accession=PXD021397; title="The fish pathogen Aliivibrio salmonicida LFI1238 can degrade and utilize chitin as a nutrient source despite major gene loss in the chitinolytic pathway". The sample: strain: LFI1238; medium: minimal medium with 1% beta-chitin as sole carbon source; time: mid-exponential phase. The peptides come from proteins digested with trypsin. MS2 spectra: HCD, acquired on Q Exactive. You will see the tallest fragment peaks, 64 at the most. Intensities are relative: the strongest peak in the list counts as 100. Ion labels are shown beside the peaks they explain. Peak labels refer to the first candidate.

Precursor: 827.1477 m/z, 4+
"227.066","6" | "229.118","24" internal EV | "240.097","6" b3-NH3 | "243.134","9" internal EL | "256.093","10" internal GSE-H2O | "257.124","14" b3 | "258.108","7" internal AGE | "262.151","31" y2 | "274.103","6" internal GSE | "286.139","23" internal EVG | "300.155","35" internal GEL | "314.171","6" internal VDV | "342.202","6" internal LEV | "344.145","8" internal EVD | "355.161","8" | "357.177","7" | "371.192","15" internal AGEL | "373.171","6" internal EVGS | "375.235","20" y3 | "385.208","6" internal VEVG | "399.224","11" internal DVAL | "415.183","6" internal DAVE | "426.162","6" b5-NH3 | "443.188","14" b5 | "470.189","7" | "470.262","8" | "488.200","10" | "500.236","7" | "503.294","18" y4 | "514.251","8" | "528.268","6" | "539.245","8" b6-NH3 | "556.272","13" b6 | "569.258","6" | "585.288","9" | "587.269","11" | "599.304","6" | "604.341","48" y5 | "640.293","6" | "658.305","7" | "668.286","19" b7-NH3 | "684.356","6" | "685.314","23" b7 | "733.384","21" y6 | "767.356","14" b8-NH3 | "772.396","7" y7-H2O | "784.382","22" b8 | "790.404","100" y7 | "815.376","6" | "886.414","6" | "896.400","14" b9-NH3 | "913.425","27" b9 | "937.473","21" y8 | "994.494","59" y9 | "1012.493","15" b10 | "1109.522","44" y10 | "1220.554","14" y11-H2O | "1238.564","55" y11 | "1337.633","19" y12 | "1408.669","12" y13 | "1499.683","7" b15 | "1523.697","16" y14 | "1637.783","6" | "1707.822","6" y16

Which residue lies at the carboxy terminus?
R, that is, arginine.

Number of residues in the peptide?
Residue count: 32.

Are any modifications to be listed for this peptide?
None to report.

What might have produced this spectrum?
NAAGELEVEVGSEVDVALDAVEDGFGETQLSR
Posterior probability: 99%
Next best: none found

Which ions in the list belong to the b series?
b3, b5, b6, b7, b8, b9, b10 and b15.

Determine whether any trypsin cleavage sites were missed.
Missed sites: 0.

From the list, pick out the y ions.
y2, y3, y4, y5, y6, y7, y8, y9, y10, y11, y12, y13, y14 and y16.

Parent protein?
30S ribosomal protein S1 (rpsA, B6EIY0), residues 55 to 86.